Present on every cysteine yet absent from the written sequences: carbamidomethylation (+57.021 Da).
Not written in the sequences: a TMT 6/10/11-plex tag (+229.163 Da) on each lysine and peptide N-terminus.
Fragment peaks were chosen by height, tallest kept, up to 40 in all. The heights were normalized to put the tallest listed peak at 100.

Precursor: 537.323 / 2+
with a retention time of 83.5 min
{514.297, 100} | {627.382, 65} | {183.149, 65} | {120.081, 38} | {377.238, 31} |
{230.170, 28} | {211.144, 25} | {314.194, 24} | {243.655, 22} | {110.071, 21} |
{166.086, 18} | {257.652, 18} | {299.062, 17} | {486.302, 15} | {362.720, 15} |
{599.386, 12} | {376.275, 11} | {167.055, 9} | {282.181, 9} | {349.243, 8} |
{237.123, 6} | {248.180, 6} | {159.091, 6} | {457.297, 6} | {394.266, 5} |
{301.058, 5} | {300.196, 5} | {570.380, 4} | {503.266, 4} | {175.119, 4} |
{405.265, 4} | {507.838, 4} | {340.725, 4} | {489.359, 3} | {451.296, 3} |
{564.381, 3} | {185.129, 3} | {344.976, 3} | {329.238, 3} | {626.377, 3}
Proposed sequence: FHLPIAF
Probability: 99%
Calculated mass: 1072.6272 Da; Intensity explained: 73%; Backbone bonds with an ion: 6 of 6; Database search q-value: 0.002; Species: Oreochromis niloticus
Fragment ions: y1 at 166.086 | y2 at 237.123 | b1 at 377.238 | b2 at 514.297 | b3 at 627.382 | b4 2+ at 362.720 | a1 at 349.243 | a2 at 486.302 | a3 at 599.386 | int(LP-CO) at 183.149 | int(IA) at 185.129 | int(LP) at 211.144 | int(PIA) at 282.181 | imm(H) at 110.071 | imm(F) at 120.081 | intact tag at 230.170

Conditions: The sample was taken from Oreochromis niloticus niloticus. The sample: fraction: 10. Protease used: trypsin. Data were collected with HCD fragmentation on Q Exactive.